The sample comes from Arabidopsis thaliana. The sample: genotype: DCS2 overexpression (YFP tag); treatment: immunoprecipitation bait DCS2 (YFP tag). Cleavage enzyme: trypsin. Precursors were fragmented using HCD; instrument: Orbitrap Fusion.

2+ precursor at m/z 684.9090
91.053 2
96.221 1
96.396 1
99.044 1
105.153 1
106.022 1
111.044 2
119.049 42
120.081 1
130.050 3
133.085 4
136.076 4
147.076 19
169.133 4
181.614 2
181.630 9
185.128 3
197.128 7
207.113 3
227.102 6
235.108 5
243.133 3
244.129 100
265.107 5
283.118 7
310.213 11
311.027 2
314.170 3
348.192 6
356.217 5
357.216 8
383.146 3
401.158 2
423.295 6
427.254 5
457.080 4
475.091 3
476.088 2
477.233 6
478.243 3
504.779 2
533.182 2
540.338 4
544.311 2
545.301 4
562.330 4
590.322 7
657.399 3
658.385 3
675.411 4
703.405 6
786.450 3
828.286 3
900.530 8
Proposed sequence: YALELLPVILPQ, 99%
Mods: none; Formula: C67H109N13O17; Monoisotopic mass: 1367.8064 Da; Explained intensity: 62%; Bond coverage: 8 of 11; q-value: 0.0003; Precursor neutral mass: 1367.803 Da; Cleavage: one end was not made by the enzyme
Peak labels: 147.08: y1, 244.13: y2, 357.22: y3, 235.11: b2, 348.19: b3, 477.23: b4, 590.32: b5, 703.41: b6, 130.05: y1-17, 227.10: y2-17, 207.11: a2, 675.41: a6, 169.13: internal PV-28, 185.13: internal AL, 197.13: internal PV, 243.13: internal LE, 310.21: internal LPV, 314.17: internal ALE, 356.22: internal LEL, 423.30: internal LLPV, 427.25: internal ALEL, 136.08: imm Y